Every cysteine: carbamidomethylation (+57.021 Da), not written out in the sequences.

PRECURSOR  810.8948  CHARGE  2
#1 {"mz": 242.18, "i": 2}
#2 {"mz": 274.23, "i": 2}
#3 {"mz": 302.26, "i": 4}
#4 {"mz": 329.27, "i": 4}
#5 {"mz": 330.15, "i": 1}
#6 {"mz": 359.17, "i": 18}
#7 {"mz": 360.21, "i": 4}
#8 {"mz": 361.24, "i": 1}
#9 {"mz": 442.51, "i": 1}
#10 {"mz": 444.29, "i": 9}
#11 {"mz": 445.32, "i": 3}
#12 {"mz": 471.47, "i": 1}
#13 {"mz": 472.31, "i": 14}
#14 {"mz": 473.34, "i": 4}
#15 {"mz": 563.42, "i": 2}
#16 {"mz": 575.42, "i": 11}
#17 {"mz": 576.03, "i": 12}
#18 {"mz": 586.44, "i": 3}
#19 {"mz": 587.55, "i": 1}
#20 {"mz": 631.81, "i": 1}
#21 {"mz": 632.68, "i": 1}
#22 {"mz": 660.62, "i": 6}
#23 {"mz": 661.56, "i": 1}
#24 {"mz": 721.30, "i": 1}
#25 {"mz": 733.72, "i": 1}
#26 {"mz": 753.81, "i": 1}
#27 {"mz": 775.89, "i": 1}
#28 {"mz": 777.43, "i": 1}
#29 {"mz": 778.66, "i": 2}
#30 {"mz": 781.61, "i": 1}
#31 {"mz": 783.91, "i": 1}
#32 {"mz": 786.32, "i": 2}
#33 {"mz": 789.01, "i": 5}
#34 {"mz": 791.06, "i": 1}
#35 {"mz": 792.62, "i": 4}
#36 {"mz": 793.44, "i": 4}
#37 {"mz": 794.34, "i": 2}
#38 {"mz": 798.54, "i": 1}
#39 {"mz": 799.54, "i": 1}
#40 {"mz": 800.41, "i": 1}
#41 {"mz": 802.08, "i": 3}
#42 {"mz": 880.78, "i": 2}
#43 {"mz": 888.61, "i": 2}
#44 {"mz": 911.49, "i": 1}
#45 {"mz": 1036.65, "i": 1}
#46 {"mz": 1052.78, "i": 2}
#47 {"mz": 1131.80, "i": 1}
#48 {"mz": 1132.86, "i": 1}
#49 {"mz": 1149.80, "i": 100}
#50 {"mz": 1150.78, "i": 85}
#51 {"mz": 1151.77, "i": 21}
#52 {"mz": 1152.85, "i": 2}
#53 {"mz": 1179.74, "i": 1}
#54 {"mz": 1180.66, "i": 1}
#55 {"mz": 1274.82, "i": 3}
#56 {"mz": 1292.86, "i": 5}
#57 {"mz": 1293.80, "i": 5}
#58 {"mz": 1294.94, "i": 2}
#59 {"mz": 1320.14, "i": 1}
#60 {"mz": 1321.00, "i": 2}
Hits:
- DWGIPGDFFGSLPGR, probability 0.99
Modifications: none; Molecular formula: C76H105N19O21; Error: +1.1 ppm; Intensity explained: 73%; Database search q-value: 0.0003; Protein: thioredoxin-dependent peroxiredoxin (SELMODRAFT_105456, D8RQ35); Organism: Selaginella moellendorffii
Ions assigned: [(1149.80, "y11"), (1150.78, "y11 13C"), (359.17, "b3"), (472.31, "b4"), (575.42, "y11++"), (444.29, "a4"), (660.62, "y13++"), (1292.86, "b12"), (302.26, "b2"), (473.34, "b4 13C"), (329.27, "y3"), (360.21, "b3 13C"), (802.08, "prec-H2O++"), (1274.82, "b12-H2O"), (586.44, "y6"), (888.61, "b8"), (1052.78, "y10"), (587.55, "y6 13C")]

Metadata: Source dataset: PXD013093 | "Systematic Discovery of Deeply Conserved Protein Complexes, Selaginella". This one is from Selaginella moellendorffii. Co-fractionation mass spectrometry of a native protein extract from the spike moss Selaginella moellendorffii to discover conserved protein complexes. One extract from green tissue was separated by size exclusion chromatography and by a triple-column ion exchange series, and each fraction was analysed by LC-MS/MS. Conditions of this sample: run type: fraction series; material: green tissue; extract: native protein extract, size exclusion chromatography; fraction: SEC fraction 30. For digestion, trypsin was used. Acquired on Orbitrap Fusion Lumos. Expect fragment mass errors of up to 0.5 m/z.